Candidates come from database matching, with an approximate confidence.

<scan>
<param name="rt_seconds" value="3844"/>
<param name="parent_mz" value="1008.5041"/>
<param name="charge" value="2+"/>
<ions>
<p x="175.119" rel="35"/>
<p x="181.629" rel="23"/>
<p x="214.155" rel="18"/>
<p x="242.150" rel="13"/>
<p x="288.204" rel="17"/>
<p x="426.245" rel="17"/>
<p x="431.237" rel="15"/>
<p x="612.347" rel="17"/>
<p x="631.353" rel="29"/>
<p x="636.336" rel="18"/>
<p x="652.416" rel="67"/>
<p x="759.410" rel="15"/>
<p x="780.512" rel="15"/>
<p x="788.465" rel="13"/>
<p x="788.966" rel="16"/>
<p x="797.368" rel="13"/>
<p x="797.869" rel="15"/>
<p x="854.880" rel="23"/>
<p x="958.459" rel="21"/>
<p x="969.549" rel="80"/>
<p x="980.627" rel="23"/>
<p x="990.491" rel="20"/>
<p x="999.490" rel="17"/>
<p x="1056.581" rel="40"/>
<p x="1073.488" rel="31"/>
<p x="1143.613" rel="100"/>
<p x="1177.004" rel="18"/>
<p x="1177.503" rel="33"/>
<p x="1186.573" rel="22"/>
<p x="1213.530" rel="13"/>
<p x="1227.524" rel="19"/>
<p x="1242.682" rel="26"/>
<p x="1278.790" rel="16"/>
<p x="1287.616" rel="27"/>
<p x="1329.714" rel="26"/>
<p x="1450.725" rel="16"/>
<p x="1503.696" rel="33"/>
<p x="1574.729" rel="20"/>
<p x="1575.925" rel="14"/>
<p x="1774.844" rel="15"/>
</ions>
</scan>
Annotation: y10 (1143.613); y8 (969.549); y9 (1056.581); y1 (175.119); y5 (631.353); y11 (1242.682); y12 (1329.714); precursor-H2O²⁺ (999.490); y6 (759.410); y3 (431.237)
Proposed sequence: ETIDNNSVSSPLQSLQQR
Certainty: 90%
Other contenders: none in contention
Mods: none
Error: +0.8 ppm
Share of listed intensity explained: 38%
Precursor neutral mass: 2014.994 Da
Stretches of unproven order: E1-N6, P11-L12, S14-L15

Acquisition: The sample was prepared from Cricetulus griseus. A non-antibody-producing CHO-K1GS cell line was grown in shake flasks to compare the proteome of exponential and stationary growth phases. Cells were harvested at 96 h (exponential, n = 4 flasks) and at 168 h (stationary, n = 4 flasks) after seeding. The sample: strain: CHO-K1GS (non-antibody producing); material: cell pellet; medium: CD FortiCHO with 4 mM L-glutamine; treatment: cycloheximide before harvest; dose: 100 µg/ml for 5 min; time: 96 h (exponential phase). enzyme=trypsin. Tandem mass spectra were obtained on Orbitrap Eclipse by means of HCD fragmentation.